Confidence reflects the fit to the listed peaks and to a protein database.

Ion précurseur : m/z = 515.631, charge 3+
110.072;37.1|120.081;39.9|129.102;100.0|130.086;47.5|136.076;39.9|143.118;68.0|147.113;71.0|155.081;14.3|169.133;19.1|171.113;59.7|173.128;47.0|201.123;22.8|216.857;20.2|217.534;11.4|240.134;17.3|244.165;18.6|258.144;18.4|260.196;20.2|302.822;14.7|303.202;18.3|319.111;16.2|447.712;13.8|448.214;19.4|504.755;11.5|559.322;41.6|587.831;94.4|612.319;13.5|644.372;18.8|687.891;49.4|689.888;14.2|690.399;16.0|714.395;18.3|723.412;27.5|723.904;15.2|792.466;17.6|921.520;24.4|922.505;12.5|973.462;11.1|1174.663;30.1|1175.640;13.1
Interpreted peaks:
120.081 immonium F
129.102 y1-H2O
130.086 y1-NH3
143.118 a2
147.113 y1
155.081 internal GP
171.113 b2
173.128 internal SL-CO
201.123 internal SL
240.134 b3-H2O
258.144 b3
260.196 y2
559.322 y9 2+
587.831 y10 2+
644.372 y11 2+
687.891 y12 2+
714.395 y13-H2O 2+
723.412 y13 2+
792.466 y6
921.520 y7
1174.663 y10
ID: VASLGPVEQRTFLK - 99%
Formula: C70H117N19O20; Calculated mass: 1543.8722 Da; Bond coverage: 9 of 13; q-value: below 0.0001; Order not fixed by the main ion series: P6-V7, Q9-F12

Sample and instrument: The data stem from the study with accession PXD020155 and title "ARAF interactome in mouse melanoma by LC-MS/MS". Sample from Mus musculus. Recorded for this sample: strain: NRAS-mutated mouse melanoma cells; material: cultured melanoma cells; medium: HAM F-12 with 10% fetal bovine serum; extract: anti-ARAF immunoprecipitation, on-bead tryptic digest. The protease used was trypsin. These are HCD spectra acquired on Q Exactive HF-X.